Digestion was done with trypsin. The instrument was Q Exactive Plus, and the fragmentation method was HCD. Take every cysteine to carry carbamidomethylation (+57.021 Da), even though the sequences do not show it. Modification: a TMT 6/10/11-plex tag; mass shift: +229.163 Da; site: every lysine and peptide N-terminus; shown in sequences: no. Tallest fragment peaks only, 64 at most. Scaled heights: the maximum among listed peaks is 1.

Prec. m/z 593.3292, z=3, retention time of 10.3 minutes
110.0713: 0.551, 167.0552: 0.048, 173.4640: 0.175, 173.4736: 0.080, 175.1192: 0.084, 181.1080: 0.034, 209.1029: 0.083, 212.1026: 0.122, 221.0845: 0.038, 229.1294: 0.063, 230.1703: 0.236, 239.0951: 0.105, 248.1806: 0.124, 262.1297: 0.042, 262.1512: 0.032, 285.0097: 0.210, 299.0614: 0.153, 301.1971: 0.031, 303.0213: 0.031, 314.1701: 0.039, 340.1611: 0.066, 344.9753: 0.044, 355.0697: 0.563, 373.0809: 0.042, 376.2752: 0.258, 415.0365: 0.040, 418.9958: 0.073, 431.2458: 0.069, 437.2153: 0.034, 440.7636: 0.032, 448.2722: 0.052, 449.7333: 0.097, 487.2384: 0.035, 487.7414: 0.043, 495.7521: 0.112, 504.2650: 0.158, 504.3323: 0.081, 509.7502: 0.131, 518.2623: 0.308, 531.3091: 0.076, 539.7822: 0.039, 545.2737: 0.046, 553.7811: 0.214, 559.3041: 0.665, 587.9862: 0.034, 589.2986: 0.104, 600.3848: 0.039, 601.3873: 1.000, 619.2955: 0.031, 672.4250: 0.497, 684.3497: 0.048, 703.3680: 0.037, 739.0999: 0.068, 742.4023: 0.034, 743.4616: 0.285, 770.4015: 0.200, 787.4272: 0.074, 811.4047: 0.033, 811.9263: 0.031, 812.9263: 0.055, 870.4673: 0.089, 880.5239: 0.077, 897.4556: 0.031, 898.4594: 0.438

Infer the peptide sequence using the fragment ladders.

The precursor is at m/z 593.3292, its charge is 3+, and its neutral mass is 1776.966 Da.

Series: y; read from: C-terminus; start: water plus a proton (19.018):
y1 376.2752: +357.2574 = K(+229.16)
y2 504.3323: +128.0571 = Q
y3 601.3873: +97.0550 = P
y4 672.4250: +71.0377 = A
y5 743.4616: +71.0366 = A
y6 880.5239: +137.0623 = H
Last y ion to MH+: 897.45 = residues left unassigned

b ions read from the N-terminal end; the starting point is a proton (1.007):
b(n) 431.2458: +430.2385 = a gap (could be N + S, after taking off the terminal +229.16, in either order)
b(n) 559.3041: +128.0583 = Q
b(n) 770.4015: +211.0974 = a gap (could be N + P, in either order)
b(n) 898.4594: +128.0579 = Q

From these steps alone: {430.2385}Q{211.0974}QHAAPQK.

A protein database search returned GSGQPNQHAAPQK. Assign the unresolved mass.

- [TMT6plex]-GSG: calculated 430.238, observed 430.2385
- PN: calculated 211.096, observed 211.0974
Calculated mass 1776.964 Da; observed 1776.966 Da.

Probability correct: 0.99
Assigned peaks: 376.28 [y1] | 504.33 [y2] | 601.39 [y3] | 301.20 [y3²⁺] | 672.43 [y4] | 743.46 [y5] | 880.52 [y6] | 440.76 [y6²⁺] | 431.25 [b3] | 559.30 [b4] | 770.40 [b6] | 898.46 [b7] | 518.26 [b8²⁺] | 553.78 [b9²⁺] | 589.30 [b10²⁺] | 509.75 [b8-NH3²⁺] | 531.31 [a4] | 742.40 [a6] | 870.47 [a7] | 181.11 [int(HA-CO)] | 209.10 [int(HA)] | 212.10 [int(PN)] | 340.16 [int(QPN)] | 619.30 [int(PNQHAA)] | 110.07 [Imm-H] | 230.17 [cleaved tag]